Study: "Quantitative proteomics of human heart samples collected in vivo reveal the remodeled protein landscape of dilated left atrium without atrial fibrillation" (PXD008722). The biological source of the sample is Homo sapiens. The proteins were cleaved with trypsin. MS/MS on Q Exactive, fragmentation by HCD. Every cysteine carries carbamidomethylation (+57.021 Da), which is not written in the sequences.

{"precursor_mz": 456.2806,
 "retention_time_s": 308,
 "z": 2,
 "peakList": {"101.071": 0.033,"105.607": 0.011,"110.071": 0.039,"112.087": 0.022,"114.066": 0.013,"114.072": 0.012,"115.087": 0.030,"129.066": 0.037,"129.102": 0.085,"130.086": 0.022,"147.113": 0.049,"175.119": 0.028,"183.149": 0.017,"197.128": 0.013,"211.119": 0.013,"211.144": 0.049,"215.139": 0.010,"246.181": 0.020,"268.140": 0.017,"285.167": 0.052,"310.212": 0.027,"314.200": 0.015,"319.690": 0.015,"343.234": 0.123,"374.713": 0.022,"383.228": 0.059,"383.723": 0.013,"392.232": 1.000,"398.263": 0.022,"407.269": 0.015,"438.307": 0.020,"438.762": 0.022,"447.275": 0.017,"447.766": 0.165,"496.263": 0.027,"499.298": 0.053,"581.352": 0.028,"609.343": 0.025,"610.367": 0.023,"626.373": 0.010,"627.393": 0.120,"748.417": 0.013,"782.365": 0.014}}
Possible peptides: {"GARPNIRK": 0.98}
Chemical formula: C38H70N16O10
Backbone bonds with an ion: 5 of 7
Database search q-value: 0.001
Protein: Collagen alpha-6(VI) chain (COL6A6, A6NMZ7)
Protein's organism: Homo sapiens
Neutral mass: 910.547 Da
Explained peaks: 101.071 a2 | 112.087 immonium R-NH3 | 129.066 b2 | 129.102 y1-H2O | 130.086 y1-NH3 | 147.113 y1 | 268.140 b3-NH3 | 285.167 b3 | 314.200 y5++ | 374.713 b7-NH3++ | 383.228 b7++ | 447.275 parent-H2O++ | 447.766 parent-NH3++ | 496.263 b5 | 581.352 a6 | 609.343 b6 | 610.367 y5-NH3 | 627.393 y5 | 748.417 b7-NH3